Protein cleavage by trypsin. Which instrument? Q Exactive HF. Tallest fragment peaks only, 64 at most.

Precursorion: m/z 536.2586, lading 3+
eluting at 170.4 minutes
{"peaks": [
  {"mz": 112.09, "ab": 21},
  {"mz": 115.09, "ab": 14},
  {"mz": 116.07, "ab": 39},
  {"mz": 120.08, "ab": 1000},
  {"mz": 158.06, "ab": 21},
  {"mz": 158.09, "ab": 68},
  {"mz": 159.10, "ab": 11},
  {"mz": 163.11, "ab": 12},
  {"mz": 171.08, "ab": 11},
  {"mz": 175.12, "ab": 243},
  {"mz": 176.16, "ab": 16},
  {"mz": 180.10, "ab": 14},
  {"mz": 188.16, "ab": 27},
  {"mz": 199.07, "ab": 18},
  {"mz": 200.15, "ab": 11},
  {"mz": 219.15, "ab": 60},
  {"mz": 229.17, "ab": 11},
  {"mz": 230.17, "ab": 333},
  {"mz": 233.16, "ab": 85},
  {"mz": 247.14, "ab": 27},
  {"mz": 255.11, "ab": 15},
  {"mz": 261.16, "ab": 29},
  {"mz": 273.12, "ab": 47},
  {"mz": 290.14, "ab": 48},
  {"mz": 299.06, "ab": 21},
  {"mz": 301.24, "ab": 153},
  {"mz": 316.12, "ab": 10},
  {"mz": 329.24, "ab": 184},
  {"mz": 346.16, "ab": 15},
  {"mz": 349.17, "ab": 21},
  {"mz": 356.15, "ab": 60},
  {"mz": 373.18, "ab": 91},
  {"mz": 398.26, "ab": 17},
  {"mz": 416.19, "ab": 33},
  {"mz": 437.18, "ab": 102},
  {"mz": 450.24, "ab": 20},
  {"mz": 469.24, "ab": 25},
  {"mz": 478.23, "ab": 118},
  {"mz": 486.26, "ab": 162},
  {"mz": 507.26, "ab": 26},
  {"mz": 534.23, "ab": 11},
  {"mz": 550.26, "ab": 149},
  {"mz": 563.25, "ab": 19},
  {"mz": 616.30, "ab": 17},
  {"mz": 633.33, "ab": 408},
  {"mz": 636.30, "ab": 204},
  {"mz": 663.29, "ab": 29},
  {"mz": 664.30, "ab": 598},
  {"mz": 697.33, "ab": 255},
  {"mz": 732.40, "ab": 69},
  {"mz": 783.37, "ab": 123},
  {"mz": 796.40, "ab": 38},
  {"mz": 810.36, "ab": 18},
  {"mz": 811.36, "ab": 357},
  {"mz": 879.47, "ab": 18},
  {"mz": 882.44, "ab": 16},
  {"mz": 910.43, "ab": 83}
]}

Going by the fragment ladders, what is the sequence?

A neutral mass of 1605.754 Da follows from the precursor at m/z 536.2586 with charge 3+.

y ladder, starting at 19.018 for water plus a proton, read from the C-terminus:
y1 175.12: +156.10 = R
y2 290.14: +115.02 = D
y3 437.18: +147.04 = M(+15.99)
y4 550.26: +113.08 = L/I
y5 697.33: +147.07 = F
y6 796.40: +99.07 = V
Gap from the last y ion to MH+: 810.36 = an unresolved gap

b ions, from the N-terminus, starting at a proton (1.007):
b1 329.24: +328.23 = V with the terminal +229.16
b2 478.23: +148.99 = C(+45.99)
b? 664.30: +186.07 = a gap, perhaps W, or A + D, or E + G
b? 811.36: +147.06 = F
b? 910.43: +99.07 = V

These singly charged ions give only part of the sequence: [+229.1629]-VC[+45.9877]<gap 186.07>FVFLM[+15.9949]DR. Each L may be isoleucine.

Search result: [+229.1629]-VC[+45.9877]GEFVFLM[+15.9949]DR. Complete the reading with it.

- GE: calculated 186.064, observed 186.07
Its calculated mass is 1605.756 Da, and the precursor gives 1605.754.

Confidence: 99%
Peak identities: 112.09 (Imm-R-NH3); 120.08 (Imm-F); 158.09 (y1-NH3); 175.12 (y1); 219.15 (int FV-CO); 230.17 (tag ion); 233.16 (int FL-CO); 247.14 (int FV); 261.16 (int FL); 273.12 (y2-NH3); 290.14 (y2); 301.24 (a1); 329.24 (b1); 349.17 (y5(2+)); 373.18 (y3-CH4SO); 437.18 (y3); 450.24 (a2); 478.23 (b2); 486.26 (y4-CH4SO); 507.26 (a3); 550.26 (y4); 633.33 (y5-CH4SO); 636.30 (a4); 664.30 (b4); 697.33 (y5); 732.40 (y6-CH4SO); 783.37 (a5); 796.40 (y6); 811.36 (b5); 879.47 (y7-CH4SO); 882.44 (a6); 910.43 (b6)